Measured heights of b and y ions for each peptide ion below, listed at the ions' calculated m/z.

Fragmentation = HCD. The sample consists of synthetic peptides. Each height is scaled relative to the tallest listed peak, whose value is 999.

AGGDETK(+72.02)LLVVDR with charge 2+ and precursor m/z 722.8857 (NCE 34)
1373.727  24 [y12]
1316.706  66 [y11]
1259.684  44 [y10]
1144.657  239 [y9]
1015.615  744 [y8]
957.489  30 [b9]
914.567  721 [y7]
844.405  59 [b8]
731.321  64 [b7]
714.451  999 [y6]
601.367  802 [y5]
531.205  64 [b6]
508.311  19 [y8^2+]
488.283  713 [y4]
457.787  12 [y7^2+]
430.157  70 [b5]
389.214  562 [y3]
301.114  219 [b4]
290.146  237 [y2]
186.087  88 [b3]
175.119  501 [y1]
129.066  104 [b2]

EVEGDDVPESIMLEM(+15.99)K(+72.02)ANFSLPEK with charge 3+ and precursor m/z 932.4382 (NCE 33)
1494.751  50 [y12]
1381.667  80 [y11]
1252.624  73 [y10]
1105.589  131 [y9]
905.473  129 [y8]
834.436  88 [y7]
744.305  162 [b7]
720.393  56 [y6]
645.236  77 [b6]
573.324  115 [y5]
530.209  46 [b5]
486.292  110 [y4]
373.208  999 [y3]
276.155  44 [y2]
229.118  92 [b2]
147.113  212 [y1]

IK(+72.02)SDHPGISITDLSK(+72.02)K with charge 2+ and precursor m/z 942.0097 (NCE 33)
1736.906  44 [b15]
1569.812  123 [y14]
1536.790  163 [b14]
1482.780  47 [y13]
1449.758  138 [b13]
1367.753  54 [y12]
1336.674  373 [b12]
1230.694  999 [y11]
1221.647  51 [b11]
1133.641  136 [y10]
1120.600  93 [b10]
1076.620  33 [y9]
1007.516  80 [b9]
963.536  197 [y8]
920.484  225 [b8]
885.468  186 [y15^2+]
876.504  38 [y7]
807.400  98 [b7]
785.410  82 [y14^2+]
763.420  145 [y6]
750.378  27 [b6]
668.841  147 [b12^2+]
662.372  125 [y5]
653.325  626 [b5]
615.851  52 [y11^2+]
547.345  351 [y4]
516.266  119 [b4]
434.261  398 [y3]
401.239  95 [b3]
347.229  494 [y2]
314.207  332 [b2]
147.113  256 [y1]

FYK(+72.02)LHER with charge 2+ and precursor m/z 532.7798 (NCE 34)
917.484  317 [y6]
761.398  18 [b5]
754.421  999 [y5]
624.339  11 [b4]
554.305  703 [y4]
511.255  198 [b3]
459.246  277 [y6^2+]
441.220  421 [y3]
377.714  184 [y5^2+]
311.139  55 [b2]
304.162  149 [y2]
277.656  9 [y4^2+]
175.119  182 [y1]

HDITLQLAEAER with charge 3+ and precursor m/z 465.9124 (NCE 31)
892.489  24 [b8]
821.452  90 [b7]
816.421  50 [y7]
708.367  400 [b6]
688.362  999 [y6]
629.836  8 [y11^2+]
580.309  359 [b5]
575.278  857 [y5]
546.788  12 [b10^2+]
504.241  472 [y4]
467.225  770 [b4]
465.256  12 [y8^2+]
446.748  7 [b8^2+]
411.229  19 [b7^2+]
408.714  13 [y7^2+]
375.199  419 [y3]
366.177  129 [b3]
354.687  31 [b6^2+]
344.685  80 [y6^2+]
304.162  94 [y2]
290.658  41 [b5^2+]
288.143  121 [y5^2+]
253.093  263 [b2]
188.103  5 [y3^2+]
175.119  385 [y1]
127.050  8 [b2^2+]

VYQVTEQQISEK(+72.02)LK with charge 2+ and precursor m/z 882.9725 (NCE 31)
1502.806  37 [y12]
1374.747  172 [y11]
1275.679  575 [y10]
1176.589  58 [b10]
1174.631  223 [y9]
1089.557  10 [b9]
1045.589  155 [y8]
976.473  32 [b8]
917.530  107 [y7]
809.920  13 [b13^2+]
789.472  205 [y6]
676.388  457 [y5]
591.314  81 [b5]
589.356  104 [y4]
523.298  17 [y8^2+]
490.266  92 [b4]
460.313  245 [y3]
391.198  999 [b3]
263.139  351 [b2]
260.197  59 [y2]
147.113  229 [y1]

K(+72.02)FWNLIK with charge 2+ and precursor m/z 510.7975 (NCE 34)
820.472  643 [y6]
761.398  326 [b5]
673.403  999 [y5]
648.314  274 [b4]
534.271  219 [b3]
487.324  316 [y4]
373.281  298 [y3]
348.192  406 [b2]
260.197  302 [y2]
244.166  99 [y4^2+]
147.113  730 [y1]

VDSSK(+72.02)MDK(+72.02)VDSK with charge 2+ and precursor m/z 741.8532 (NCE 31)
1383.631  82 [y11]
1268.604  101 [y10]
1181.572  115 [y9]
1094.540  23 [y8]
894.424  345 [y7]
763.383  214 [y6]
648.356  101 [y5]
625.284  51 [b10^2+]
591.290  14 [y9^2+]
547.774  31 [y8^2+]
448.240  159 [y4]
447.715  42 [y7^2+]
349.172  506 [y3]
302.135  81 [b3]
234.145  329 [y2]
215.103  386 [b2]
147.113  999 [y1]

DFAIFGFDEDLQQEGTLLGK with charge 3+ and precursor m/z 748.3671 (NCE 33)
1445.712  47 [y13]
1201.642  125 [y11]
1086.615  77 [y10]
973.531  182 [y9]
845.473  225 [y8]
717.414  210 [y7]
651.314  53 [b6]
588.372  390 [y6]
531.350  52 [y5]
447.224  169 [b4]
430.302  125 [y4]
334.140  999 [b3]
317.218  277 [y3]
263.103  958 [b2]
204.134  556 [y2]
147.113  97 [y1]